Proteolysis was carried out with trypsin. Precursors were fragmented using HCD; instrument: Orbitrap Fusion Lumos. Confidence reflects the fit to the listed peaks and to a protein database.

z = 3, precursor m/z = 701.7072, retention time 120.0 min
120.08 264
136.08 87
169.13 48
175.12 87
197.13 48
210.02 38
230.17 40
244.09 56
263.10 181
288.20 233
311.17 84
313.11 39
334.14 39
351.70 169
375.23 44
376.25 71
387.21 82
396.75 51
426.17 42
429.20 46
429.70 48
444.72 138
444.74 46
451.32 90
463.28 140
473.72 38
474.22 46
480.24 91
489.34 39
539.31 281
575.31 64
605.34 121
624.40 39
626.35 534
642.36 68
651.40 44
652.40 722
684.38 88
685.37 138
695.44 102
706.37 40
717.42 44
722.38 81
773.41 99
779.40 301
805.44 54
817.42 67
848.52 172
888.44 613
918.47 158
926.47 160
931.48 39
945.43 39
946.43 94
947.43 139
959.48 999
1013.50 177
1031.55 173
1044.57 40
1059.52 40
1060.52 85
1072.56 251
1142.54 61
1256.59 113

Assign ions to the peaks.
y1 +R 175.12, y2 +I 288.20, y5 +PYG 605.34, y6++ +P 351.70, y7 +D 817.42, y8 +T 918.47, y9 +I 1031.55, b2 +[+304.2071]-GT 463.28, b3 +Y 626.35, b4 +F 773.41, b5 +D 888.44, b6 +A 959.48, b7 +I 1072.56, y6-NH3 685.37, a6 931.48, a7 1044.57, internal-FD 263.10, internal-FDA 334.14, internal-YFD 426.17, Imm-F 120.08, Imm-Y 136.08

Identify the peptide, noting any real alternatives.
[+304.2071]-GTYFDAIITDPPYGIR 0.99

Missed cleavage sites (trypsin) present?
The peptide contains none.